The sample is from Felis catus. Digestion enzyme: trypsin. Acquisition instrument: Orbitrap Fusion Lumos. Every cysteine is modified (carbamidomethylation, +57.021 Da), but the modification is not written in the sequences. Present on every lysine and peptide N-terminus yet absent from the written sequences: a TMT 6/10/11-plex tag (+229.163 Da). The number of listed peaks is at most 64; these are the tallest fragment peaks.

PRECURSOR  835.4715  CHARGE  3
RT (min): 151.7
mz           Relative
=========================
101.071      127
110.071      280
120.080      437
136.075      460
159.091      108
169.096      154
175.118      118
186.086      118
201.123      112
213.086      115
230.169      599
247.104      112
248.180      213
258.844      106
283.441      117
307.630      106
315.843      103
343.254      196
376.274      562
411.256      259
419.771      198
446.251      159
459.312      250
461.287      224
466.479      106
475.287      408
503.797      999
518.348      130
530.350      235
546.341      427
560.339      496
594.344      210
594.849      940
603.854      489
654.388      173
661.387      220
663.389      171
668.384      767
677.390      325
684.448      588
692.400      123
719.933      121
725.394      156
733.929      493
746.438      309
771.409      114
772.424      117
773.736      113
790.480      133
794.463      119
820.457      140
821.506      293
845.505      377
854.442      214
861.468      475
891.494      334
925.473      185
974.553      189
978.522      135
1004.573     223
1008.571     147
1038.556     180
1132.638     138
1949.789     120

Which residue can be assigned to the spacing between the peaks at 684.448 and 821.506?
Taking the difference yields 137.058, in agreement with histidine (H), residue mass 137.059.

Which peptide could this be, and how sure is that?
1. LLVEHQGISFLLAEMAM[+15.9949]K (95%)

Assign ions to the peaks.
y1: 376.27
y3: 594.34
y4: 725.39
y6: 925.47
y7: 1038.56
b1: 343.25
b4: 684.45
b5: 821.51
b5 2+: 411.26
b6 2+: 475.29
b7 2+: 503.80
b8 2+: 560.34
b9 2+: 603.85
b10 2+: 677.39
b11 2+: 733.93
b12 2+: 790.48
y2-CH4SO: 459.31
y3-CH4SO: 530.35
y4-CH4SO: 661.39
y6-CH4SO: 861.47
y7-CH4SO: 974.55
b9-H2O 2+: 594.85
b10-H2O 2+: 668.38
QG internal: 186.09
IS internal: 201.12
Imm-Q: 101.07
Imm-H: 110.07
Imm-F: 120.08
intact tag: 230.17